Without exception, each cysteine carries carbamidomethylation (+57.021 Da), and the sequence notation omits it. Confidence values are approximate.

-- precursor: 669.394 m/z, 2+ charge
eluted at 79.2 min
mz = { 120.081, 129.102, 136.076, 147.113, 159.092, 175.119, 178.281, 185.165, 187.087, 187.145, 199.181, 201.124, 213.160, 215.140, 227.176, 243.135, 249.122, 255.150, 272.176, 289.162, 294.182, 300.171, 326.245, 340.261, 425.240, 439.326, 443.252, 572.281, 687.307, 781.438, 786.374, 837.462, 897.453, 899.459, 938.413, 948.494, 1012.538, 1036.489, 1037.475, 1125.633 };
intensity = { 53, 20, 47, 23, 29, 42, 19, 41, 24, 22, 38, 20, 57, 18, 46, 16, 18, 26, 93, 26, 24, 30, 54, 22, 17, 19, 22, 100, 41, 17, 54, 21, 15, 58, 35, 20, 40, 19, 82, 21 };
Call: LVILLVDGPQDR (very high)
Theoretical neutral mass: 1336.7715 Da | Bond coverage: 7 of 11 | Residues the ladder does not order: L1-V2, G8-D11
Peaks accounted for: y1+ 175.119, a2+ 185.165, b2+ 213.160, b3+ 326.245, internal-ILL 340.261, b4+ 439.326, y5+ 572.281, y6+ 687.307, y7+ 786.374, y8+ 899.459, y9+ 1012.538, y10+ 1125.633

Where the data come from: The digestion used trypsin. Instrument used: Orbitrap Fusion Lumos.